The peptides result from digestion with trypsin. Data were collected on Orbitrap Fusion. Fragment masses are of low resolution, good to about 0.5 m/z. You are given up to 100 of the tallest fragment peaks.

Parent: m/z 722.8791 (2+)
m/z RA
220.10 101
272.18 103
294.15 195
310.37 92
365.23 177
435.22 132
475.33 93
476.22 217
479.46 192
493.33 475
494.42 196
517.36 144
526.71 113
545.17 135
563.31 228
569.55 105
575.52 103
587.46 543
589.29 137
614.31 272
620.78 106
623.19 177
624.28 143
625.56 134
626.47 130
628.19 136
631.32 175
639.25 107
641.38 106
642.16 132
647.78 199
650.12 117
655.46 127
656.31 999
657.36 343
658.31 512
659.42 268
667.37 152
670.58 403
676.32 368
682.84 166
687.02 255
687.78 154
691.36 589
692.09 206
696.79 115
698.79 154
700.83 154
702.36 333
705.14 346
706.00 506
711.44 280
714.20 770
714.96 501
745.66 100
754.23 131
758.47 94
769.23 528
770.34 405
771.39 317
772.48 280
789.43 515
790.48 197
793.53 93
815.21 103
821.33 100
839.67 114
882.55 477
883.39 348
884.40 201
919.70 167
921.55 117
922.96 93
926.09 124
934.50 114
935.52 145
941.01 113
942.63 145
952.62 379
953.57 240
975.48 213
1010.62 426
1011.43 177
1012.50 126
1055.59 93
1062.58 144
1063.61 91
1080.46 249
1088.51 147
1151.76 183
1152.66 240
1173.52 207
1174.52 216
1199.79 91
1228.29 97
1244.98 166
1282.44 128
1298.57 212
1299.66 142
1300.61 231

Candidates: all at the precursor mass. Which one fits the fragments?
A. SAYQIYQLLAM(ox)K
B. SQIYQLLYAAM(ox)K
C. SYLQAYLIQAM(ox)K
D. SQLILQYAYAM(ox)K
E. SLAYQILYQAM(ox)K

E, that is, SLAYQILYQAM(ox)K.

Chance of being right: 0.99
Ions assigned:
- b3, 272.18
- y2, 294.15
- y3, 365.23
- b4, 435.22
- y4-H2O, 475.33
- y4-NH3, 476.22
- y4, 493.33
- y4+i, 494.42
- b5-H2O, 545.17
- b5, 563.31
- y9²⁺, 587.46
- y5, 656.31
- y5+i, 657.36
- b6-H2O, 658.31
- b6, 676.32
- p-H2O²⁺, 714.20
- y6, 769.23
- b7, 789.43
- b7+i, 790.48
- y7, 882.55
- y7+i, 883.39
- b8-H2O, 934.50
- b8-NH3, 935.52
- b8, 952.62
- b8+i, 953.57
- y8, 1010.62
- y8+i, 1011.43
- b9-H2O, 1062.58
- b9, 1080.46
- b10, 1151.76
- y9, 1173.52
- b11, 1298.57
- b11+i, 1299.66